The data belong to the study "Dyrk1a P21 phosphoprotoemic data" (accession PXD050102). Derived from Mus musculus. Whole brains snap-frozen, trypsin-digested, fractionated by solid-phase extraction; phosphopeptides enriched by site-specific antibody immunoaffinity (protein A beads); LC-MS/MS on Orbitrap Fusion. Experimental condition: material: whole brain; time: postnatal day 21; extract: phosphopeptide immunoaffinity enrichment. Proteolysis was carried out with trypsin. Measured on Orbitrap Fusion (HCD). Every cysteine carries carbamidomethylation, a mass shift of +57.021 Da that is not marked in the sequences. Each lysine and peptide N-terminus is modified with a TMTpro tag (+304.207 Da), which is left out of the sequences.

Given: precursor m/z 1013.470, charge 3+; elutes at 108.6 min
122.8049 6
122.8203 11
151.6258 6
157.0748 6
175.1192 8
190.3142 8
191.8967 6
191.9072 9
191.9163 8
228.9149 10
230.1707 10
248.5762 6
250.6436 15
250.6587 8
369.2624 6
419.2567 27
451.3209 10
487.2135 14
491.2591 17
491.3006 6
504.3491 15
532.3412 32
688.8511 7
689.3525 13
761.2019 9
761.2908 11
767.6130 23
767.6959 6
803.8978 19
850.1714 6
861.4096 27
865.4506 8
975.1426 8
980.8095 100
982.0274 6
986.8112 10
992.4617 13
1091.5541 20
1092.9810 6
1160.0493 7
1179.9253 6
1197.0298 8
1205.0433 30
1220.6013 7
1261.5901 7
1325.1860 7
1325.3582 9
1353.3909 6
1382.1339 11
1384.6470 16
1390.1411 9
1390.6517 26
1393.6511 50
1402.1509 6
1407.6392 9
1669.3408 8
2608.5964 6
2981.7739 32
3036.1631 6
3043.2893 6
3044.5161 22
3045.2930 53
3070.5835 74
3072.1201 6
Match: NIPQMS(ph)FDDTEREPEQTFSLNR
ID confidence: highly likely
Mods: phosphorylation on S6
Molecular formula: C120[13C]7H198N33[15N]2O47PS
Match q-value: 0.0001
Organism: Mus musculus
Neutral mass: 3037.388 Da
Order not shown by the fragments: P3-S6, F7-D8, T10-E11, P14-E15, Q16-N21
Fragment ions: 175.1192 is y1, 865.4506 is y7, 1091.5541 is y9, 1220.6013 is y10, 688.8511 is y11²⁺, 803.8978 is y13²⁺, 861.4096 is y14²⁺, 992.4617 is y16²⁺, 419.2567 is b1, 532.3412 is b2, 1205.0433 is y20-H3PO4²⁺, 1261.5901 is y21-H3PO4²⁺, 504.3491 is a2, 980.8095 is p-H3PO4³⁺